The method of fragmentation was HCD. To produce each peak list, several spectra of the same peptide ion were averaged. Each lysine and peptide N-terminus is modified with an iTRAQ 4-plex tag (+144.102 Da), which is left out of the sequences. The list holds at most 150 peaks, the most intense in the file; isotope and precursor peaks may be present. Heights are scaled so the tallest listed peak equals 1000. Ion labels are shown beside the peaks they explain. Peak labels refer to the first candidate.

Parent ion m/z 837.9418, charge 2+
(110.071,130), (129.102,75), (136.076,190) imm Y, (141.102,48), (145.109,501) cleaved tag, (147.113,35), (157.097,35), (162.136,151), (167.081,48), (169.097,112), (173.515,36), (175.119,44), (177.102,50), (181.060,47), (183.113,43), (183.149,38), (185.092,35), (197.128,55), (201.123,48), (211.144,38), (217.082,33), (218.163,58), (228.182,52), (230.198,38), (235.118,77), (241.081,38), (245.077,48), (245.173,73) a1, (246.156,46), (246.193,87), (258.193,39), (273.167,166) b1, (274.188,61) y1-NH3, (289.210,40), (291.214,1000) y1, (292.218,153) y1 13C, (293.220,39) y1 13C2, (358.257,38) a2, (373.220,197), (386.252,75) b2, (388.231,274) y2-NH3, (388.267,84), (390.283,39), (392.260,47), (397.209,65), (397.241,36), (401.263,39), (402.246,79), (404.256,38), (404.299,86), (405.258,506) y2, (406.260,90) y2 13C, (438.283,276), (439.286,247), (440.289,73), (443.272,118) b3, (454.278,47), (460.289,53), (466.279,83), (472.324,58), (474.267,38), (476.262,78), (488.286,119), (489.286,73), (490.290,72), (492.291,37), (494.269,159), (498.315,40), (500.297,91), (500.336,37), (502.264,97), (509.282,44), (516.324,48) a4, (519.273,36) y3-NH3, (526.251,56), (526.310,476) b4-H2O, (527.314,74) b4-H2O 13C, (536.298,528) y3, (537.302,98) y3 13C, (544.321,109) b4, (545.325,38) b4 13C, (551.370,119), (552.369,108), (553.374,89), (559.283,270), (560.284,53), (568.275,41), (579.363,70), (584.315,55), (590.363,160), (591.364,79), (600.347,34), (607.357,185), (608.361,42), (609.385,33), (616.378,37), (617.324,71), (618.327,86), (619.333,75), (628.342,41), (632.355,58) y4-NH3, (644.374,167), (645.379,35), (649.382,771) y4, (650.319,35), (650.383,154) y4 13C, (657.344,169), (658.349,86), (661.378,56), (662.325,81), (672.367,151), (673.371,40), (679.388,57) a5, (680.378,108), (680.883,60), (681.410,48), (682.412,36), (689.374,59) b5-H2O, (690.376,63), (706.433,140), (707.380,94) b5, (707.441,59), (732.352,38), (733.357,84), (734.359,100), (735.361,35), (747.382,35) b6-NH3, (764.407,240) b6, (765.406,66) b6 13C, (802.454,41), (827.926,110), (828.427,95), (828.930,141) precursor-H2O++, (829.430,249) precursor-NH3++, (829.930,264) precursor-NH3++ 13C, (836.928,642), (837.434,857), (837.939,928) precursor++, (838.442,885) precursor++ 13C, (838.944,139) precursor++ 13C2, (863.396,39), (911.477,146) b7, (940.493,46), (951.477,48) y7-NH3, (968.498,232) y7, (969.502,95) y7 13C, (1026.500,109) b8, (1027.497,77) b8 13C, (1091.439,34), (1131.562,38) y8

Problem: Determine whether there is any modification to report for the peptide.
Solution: No reportable modification.

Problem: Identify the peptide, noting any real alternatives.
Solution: QLGTYGFDLMNK (prob. 0.99)